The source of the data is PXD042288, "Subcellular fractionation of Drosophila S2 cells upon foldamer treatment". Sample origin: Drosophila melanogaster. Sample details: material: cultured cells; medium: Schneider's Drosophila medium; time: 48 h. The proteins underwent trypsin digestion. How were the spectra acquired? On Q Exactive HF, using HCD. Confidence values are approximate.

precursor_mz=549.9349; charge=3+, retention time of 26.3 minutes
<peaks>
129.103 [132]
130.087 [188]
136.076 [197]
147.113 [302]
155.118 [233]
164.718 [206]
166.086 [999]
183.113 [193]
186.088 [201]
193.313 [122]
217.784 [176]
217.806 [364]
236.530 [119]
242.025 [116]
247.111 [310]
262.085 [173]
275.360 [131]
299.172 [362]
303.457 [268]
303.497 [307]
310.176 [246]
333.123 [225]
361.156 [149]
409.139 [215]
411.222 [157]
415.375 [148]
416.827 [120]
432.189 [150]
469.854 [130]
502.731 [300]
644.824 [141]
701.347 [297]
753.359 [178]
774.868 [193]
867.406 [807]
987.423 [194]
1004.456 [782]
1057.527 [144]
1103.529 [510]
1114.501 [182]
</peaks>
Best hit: VM[Oxidation]NAIVHNNNNTYK
Assignment confidence: secure
Modified residues: oxidation on M2 | Precursor mass error: -0.4 ppm | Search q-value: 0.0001
Peak labels: y7 at 867.406, y8 at 1004.456, y9 at 1103.529, int NAI at 299.172, b2 at 247.111, y1 at 147.113, y8^2 at 502.731, y12^2 at 701.347, y2 at 310.176, int M[Oxidation]NA at 333.123, int NA at 186.088, immonium Y at 136.076, y8-NH3 at 987.423, b2-CH4SO at 183.113, y13^2 at 774.868, y1-NH3 at 130.087, y6 at 753.359, int M[Oxidation]N at 262.085, y3 at 411.222, b4 at 432.189, b3 at 361.156, y1-H2O at 129.103